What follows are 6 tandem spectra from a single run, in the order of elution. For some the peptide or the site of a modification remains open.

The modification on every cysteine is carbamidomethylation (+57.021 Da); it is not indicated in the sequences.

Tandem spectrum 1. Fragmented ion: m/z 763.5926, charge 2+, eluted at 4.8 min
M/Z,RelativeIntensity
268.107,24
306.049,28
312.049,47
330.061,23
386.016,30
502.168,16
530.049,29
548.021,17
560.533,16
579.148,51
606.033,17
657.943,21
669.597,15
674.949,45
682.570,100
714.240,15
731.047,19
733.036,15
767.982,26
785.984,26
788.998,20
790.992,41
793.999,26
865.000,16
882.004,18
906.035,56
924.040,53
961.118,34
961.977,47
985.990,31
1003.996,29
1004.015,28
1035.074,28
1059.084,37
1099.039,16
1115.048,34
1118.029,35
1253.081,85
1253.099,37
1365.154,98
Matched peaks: nothing assigned
Proposed peptides: unassigned

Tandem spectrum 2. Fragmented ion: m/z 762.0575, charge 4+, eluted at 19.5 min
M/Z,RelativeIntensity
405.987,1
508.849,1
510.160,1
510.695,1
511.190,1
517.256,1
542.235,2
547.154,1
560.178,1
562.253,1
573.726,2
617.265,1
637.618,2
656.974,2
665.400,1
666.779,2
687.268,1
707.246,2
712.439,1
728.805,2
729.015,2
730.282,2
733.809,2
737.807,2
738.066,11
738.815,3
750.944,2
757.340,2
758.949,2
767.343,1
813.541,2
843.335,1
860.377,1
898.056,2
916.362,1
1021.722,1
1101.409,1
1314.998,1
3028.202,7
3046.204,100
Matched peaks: nothing assigned
Proposed peptides: no reliable match

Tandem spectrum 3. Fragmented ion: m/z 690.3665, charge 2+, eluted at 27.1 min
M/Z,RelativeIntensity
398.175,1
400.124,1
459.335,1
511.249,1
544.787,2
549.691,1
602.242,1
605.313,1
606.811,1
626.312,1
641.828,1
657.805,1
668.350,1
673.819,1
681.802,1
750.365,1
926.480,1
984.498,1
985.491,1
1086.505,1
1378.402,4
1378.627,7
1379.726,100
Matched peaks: 1379.726 (precursor)
Proposed peptides:
- TRLEQEIATYR (55%)

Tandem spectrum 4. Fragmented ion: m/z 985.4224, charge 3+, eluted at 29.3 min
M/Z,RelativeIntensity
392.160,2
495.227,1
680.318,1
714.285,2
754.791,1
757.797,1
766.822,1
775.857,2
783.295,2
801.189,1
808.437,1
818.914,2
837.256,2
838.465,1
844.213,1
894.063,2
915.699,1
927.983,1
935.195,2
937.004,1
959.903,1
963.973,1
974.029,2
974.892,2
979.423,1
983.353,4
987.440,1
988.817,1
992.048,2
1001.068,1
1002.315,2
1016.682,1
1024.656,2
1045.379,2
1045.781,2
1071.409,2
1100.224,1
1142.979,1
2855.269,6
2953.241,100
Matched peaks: nothing assigned
Proposed peptides: unknown

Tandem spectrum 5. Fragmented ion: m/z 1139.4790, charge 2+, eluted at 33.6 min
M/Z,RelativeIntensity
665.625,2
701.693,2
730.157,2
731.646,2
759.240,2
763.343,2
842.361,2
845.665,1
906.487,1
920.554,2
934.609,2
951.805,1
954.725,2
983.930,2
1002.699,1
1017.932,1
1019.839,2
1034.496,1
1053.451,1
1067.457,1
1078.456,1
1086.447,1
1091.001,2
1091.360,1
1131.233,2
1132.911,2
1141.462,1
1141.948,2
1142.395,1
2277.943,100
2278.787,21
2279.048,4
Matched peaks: nothing assigned
Proposed peptides: no confident match

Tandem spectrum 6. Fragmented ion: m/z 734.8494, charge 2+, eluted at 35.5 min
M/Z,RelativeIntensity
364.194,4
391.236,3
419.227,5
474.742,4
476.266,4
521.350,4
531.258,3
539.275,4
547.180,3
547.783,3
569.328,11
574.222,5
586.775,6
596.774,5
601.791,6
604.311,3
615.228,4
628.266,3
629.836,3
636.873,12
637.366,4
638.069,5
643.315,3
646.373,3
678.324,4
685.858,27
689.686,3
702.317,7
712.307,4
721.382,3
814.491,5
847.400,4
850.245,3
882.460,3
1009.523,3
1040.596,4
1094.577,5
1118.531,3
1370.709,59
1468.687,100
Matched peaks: nothing assigned
Proposed peptides: not identified

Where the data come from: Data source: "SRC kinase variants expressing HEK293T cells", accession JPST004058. Sampled organism(s): Homo sapiens. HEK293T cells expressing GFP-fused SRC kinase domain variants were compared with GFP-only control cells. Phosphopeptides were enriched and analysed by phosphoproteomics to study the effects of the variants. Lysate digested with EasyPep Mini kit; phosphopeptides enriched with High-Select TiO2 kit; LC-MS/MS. Experimental condition: strain: HEK293T; material: cell lysate; extract: TiO2 phosphopeptide enrichment. The digestion used trypsin.